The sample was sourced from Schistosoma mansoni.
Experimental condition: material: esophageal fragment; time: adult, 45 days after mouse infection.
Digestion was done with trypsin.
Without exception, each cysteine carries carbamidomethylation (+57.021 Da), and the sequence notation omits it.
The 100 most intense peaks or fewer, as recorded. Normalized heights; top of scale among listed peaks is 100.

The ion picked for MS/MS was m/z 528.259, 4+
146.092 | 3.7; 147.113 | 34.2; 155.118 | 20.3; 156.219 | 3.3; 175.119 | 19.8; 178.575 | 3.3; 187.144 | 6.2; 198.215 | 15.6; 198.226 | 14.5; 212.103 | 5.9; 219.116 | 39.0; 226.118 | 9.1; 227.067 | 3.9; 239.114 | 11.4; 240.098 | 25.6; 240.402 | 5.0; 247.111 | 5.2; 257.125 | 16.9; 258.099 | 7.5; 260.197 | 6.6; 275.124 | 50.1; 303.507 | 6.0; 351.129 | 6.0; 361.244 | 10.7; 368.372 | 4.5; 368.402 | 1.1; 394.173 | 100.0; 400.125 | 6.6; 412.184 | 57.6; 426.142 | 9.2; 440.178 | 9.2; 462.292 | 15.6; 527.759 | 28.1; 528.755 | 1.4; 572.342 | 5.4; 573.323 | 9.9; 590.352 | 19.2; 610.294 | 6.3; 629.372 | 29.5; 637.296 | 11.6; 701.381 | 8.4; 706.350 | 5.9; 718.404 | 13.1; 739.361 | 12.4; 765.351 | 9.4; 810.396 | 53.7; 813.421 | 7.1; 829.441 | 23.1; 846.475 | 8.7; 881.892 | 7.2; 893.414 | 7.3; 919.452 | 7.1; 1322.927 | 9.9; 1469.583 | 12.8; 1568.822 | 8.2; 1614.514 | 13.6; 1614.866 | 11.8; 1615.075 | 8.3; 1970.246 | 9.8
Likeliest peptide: HHHPQQQQQDQQQTTIK (prob. 99%)
Share of listed intensity explained: 48%; Protein's organism: Schistosoma mansoni; Measured neutral mass: 2109.007 Da
Labelled peaks: y1 at 147.11 | y2 at 260.20 | y3 at 361.24 | y4 at 462.29 | y5 at 590.35 | y6 at 718.40 | y7 at 846.48 | b2 at 275.12 | b3 at 412.18 | b5 at 637.30 | b6 at 765.35 | b7 at 893.41 | y5-18 at 572.34 | y5-17 at 573.32 | y6-17 at 701.38 | y7-17 at 829.44 | b3-18 at 394.17 | PQ internal at 226.12 | QQ internal at 257.13 | PQQQQ internal at 610.29